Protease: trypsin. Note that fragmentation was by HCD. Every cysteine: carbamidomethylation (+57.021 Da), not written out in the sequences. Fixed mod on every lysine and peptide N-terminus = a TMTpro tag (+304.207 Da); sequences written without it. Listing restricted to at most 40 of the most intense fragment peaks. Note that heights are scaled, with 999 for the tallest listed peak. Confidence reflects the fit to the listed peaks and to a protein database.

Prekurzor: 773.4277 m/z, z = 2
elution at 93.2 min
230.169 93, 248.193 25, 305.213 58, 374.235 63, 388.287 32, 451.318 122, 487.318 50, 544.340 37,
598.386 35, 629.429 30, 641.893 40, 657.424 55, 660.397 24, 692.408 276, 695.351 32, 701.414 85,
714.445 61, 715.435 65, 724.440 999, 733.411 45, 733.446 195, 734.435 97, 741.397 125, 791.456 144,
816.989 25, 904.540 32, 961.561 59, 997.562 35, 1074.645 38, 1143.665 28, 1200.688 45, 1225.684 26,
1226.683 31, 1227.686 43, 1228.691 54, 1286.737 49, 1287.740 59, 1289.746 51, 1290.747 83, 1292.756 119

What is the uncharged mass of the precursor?
Computed: 1544.841 Da. Method: (m/z − 1.00728) × 2.

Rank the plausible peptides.
- S[Phospho]LGLGPGEK (prob. 99%)

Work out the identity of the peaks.
305.213: tag ion, 451.318: y1, 487.318: b2-H3PO4, 544.340: b3-H3PO4, 657.424: b4-H3PO4, 714.445: b5-H3PO4, 724.440: precursor-H3PO4++, 734.435: y4, 791.456: y5, 904.540: y6, 961.561: y7, 997.562: b8-H3PO4, 1074.645: y8

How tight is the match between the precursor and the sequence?
theoretical_mz=773.4303; error=-3.4 ppm.

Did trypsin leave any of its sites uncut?
Missed cleavages: none.

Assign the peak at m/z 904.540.
m/z 904.540 is labelled y6, which refers to the last 6 residues (LGPGEK), charge 1+.

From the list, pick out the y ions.
y1, y4, y5, y6, y7 and y8.